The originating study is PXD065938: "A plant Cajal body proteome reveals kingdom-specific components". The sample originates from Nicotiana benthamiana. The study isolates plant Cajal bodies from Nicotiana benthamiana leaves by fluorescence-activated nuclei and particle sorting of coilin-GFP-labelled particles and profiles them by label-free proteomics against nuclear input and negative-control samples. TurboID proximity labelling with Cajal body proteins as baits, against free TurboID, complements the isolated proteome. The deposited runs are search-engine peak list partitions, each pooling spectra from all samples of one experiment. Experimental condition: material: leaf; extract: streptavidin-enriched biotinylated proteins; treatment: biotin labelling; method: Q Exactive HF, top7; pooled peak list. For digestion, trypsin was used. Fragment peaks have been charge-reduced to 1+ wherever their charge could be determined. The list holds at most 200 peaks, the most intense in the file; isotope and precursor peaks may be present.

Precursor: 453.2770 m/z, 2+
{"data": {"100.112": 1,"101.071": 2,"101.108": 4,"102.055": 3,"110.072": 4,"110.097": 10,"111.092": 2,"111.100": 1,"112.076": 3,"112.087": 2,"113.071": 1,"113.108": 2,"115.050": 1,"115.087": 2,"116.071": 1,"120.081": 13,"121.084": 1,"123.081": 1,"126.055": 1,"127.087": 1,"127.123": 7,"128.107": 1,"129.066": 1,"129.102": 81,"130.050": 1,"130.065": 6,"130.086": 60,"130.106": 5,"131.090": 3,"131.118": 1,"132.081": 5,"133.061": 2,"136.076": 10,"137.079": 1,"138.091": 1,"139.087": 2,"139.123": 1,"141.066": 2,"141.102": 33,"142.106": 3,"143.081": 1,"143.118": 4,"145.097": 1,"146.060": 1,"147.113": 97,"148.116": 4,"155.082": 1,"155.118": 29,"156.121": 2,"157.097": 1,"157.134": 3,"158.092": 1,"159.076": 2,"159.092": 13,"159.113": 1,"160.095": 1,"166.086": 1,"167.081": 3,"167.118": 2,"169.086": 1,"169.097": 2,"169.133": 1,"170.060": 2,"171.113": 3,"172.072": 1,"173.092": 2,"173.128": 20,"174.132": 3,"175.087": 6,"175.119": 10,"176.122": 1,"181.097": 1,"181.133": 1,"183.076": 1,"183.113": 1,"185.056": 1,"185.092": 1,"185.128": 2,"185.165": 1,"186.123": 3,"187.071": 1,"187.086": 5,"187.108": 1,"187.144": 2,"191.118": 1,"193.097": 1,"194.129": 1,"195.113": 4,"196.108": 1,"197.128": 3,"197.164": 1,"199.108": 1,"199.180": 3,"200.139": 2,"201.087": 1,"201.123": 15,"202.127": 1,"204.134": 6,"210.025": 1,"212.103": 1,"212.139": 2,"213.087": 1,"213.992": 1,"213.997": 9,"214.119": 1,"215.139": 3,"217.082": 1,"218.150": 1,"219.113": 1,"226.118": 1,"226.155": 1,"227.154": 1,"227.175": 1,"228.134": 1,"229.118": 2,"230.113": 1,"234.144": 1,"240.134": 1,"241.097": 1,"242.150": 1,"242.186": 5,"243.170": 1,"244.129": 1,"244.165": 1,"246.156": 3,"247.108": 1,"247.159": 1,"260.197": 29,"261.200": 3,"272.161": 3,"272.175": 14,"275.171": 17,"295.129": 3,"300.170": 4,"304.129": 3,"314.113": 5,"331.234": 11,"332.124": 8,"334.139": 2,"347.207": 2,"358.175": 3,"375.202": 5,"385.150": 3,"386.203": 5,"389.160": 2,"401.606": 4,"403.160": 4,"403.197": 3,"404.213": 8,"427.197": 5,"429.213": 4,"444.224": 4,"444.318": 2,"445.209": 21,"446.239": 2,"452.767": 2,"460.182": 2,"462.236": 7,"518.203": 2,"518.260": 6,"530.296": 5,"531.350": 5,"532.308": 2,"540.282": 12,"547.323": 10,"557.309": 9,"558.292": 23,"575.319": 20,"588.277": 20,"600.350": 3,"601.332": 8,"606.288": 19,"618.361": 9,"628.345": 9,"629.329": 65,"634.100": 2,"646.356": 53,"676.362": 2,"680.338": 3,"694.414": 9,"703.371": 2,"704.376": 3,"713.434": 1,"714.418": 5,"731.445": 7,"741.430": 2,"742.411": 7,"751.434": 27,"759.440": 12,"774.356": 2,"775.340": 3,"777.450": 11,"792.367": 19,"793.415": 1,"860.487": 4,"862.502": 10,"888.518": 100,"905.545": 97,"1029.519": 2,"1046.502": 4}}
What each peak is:
147.11: y1
905.55: precursor
129.10: y1-18
629.33: b6-17
130.09: y1-17
646.36: b6
155.12: b1
260.20: y2
751.43: y7
558.29: b5-17
445.21: b4-17
575.32: b5
173.13: internal SI-28
201.12: internal SI
759.44: b7
331.23: y3
136.08: imm(Y)
547.32: a5
557.31: b5-18
694.41: y6
618.36: a6
628.35: b6-18
462.24: b4
731.45: a7
127.12: a1
742.41: b7-17
242.19: y2-18
375.20: b3
531.35: y5
148.12: y1 iso1
444.22: b4-18
195.11: b2-17
101.11: imm(K)
358.18: b3-17
174.13: internal SI-28 iso1
157.13: internal IA-28
272.16: internal SIA
261.20: y2 iso1
131.09: y1-17 iso1
444.32: y4
212.14: b2
347.21: a3
156.12: b1 iso1
741.43: b7-18
185.13: internal IA
183.11: internal SI-18
202.13: internal SI iso1
243.17: y2-17
137.08: imm(Y) iso1
194.13: b2-18
Top hit: (+26)-KGYSIALK (prob. 0.90)
Share of listed intensity explained: 57% | Residues the ladder does not order: none